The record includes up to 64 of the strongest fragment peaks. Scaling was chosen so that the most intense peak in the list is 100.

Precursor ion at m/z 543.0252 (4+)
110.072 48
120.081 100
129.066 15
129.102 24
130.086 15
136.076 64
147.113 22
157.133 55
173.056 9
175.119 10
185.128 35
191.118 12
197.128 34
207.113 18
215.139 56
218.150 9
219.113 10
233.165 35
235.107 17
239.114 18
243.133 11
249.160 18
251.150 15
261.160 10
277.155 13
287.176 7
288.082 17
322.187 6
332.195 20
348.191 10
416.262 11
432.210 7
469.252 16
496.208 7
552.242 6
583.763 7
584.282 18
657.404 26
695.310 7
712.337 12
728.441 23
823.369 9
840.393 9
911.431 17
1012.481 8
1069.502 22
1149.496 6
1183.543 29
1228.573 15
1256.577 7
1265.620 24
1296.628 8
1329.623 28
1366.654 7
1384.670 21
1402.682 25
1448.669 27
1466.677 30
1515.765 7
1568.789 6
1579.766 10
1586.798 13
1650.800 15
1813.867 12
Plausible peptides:
- EIIYALHTHNIRPDSM(+15.99)DK, 99%
Molecular formula: C94H149N27O30S
Calculated monoisotopic mass: 2168.0684 Da
Share of listed intensity explained: 39%
Backbone bonds with an ion: 9 of 17
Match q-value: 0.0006
Organism: Spodoptera frugiperda
Measured neutral mass: 2168.072 Da
Assignments:
mz,ion
147.113,y1
496.208,y4
1228.573,y10
1329.623,y11
1466.677,y12
1579.766,y13
1650.800,y14
1813.867,y15
243.133,b2
129.102,y1-H2O
130.086,y1-NH3
432.210,y4-CH4SO
1265.620,y11-CH4SO
1402.682,y12-CH4SO
1448.669,y12-H2O
1515.765,y13-CH4SO
1586.798,y14-CH4SO
215.139,a2
322.187,int ALH
348.191,int IYA
110.072,imm(H)
136.076,imm(Y)

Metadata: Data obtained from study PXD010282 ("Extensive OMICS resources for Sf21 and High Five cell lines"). The study covers Spodoptera frugiperda and Trichoplusia ni. Conditions of this sample: strain: Sf21; material: cells; extract: tryptic peptides, high pH reversed-phase prefractionated; method: MaxQuant Andromeda peak list, HCD FTMS. The peptides result from digestion with trypsin. Fragment m/z values are singly charged equivalents where a charge could be assigned, and as recorded otherwise.